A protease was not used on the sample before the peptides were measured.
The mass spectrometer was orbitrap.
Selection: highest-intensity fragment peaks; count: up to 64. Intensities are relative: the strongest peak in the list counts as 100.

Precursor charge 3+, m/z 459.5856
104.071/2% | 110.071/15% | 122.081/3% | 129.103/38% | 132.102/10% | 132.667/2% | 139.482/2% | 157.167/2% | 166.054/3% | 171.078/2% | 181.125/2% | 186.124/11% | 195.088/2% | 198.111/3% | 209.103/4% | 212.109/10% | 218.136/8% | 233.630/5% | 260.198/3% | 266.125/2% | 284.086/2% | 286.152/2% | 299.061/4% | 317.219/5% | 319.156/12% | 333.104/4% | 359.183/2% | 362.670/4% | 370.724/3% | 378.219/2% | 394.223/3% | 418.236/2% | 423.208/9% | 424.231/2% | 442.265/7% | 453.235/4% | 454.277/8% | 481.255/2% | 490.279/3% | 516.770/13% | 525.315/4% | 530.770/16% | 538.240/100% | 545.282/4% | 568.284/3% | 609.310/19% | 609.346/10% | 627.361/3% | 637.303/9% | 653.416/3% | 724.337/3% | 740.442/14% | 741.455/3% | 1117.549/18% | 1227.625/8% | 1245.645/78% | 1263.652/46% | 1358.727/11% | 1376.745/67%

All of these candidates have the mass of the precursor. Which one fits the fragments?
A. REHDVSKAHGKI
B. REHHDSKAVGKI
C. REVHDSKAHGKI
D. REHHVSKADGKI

A fits best.

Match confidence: 0.99
Peak identities:
110.071  imm H
132.102  y(1)
186.124  internal-GK
195.088  internal-HG
209.103  internal-AH
212.109  b(3)(2+)
260.198  y(2)
266.125  internal-AHG
286.152  b(2)
317.219  y(3)
319.156  b(5)(2+)
362.670  b(6)(2+)
370.724  y(7)(2+)
394.223  internal-KAHG
423.208  b(3)
424.231  internal-SKAH
453.235  b(8)-H2O(2+)
454.277  y(4)
525.315  y(5)
530.770  b(9)(2+)
538.240  b(4)
609.310  a(5)
637.303  b(5)
653.416  y(6)
724.337  b(6)
740.442  y(7)
1117.549  b(10)
1227.625  b(11)-H2O
1245.645  b(11)
1376.745  prec